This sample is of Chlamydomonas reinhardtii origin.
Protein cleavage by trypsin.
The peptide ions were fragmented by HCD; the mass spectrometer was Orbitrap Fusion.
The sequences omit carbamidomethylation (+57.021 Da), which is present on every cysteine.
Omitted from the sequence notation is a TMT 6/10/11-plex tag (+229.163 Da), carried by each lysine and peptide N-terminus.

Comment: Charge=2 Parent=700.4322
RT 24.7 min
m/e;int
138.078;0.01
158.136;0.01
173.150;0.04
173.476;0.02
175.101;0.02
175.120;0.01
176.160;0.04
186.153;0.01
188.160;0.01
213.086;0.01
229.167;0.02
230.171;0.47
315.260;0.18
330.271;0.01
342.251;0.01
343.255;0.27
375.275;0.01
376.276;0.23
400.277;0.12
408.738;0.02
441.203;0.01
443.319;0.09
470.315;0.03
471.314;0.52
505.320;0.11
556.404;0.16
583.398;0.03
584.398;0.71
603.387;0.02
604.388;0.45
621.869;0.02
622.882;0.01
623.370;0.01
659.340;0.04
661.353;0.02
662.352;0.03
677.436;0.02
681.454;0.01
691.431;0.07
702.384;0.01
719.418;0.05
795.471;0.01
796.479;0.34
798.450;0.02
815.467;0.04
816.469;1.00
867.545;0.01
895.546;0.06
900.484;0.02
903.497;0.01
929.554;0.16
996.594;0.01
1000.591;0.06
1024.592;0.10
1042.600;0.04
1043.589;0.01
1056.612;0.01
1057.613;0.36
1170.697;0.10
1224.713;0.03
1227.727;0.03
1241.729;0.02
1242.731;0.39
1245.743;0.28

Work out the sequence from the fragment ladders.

Precursor: m/z 700.4322; charge: 2+; neutral mass: 1398.850 Da.

From a start of water plus a proton (19.018), the y ions read from the C-terminal end:
y1 376.276: +357.258 = K(+229.16)
y2 505.320: +129.044 = E
y3 604.388: +99.068 = V
y4 719.418: +115.030 = D
y5 816.469: +97.051 = P
y6 929.554: +113.085 = L/I
y7 1000.591: +71.037 = A
y8 1057.613: +57.022 = G
Gap from the last y ion to MH+: 342.24 = L/I with the terminal +229.16

b ladder, read from the N-terminal end, beginning with a proton (1.007):
b1 343.255: +342.248 = L/I with the terminal +229.16
b2 400.277: +57.022 = G
b3 471.314: +71.037 = A
b4 584.398: +113.084 = L/I
b5 681.454: +97.056 = P
b6 796.479: +115.025 = D
b7 895.546: +99.067 = V
b8 1024.592: +129.046 = E
From: last b ion; to: whole peptide (MH+ - H2O); difference: 357.25 = K(+229.16)

The peptide in the match is IGALPDVEK, at 1398.849 Da by calculation. Note that the steps do not separate L from I.

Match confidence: 99%
What each peak is: 213.086: int PD | 230.171: whole tag | 315.260: a1 | 343.255: b1 | 376.276: y1 | 400.277: b2 | 408.738: y5++ | 441.203: int PDVE | 443.319: a3 | 471.314: b3 | 505.320: y2 | 556.404: a4 | 584.398: b4 | 604.388: y3 | 681.454: b5 | 691.431: precursor-H2O++ | 702.384: y4-NH3 | 719.418: y4 | 796.479: b6 | 816.469: y5 | 895.546: b7 | 929.554: y6 | 996.594: a8 | 1000.591: y7 | 1024.592: b8 | 1057.613: y8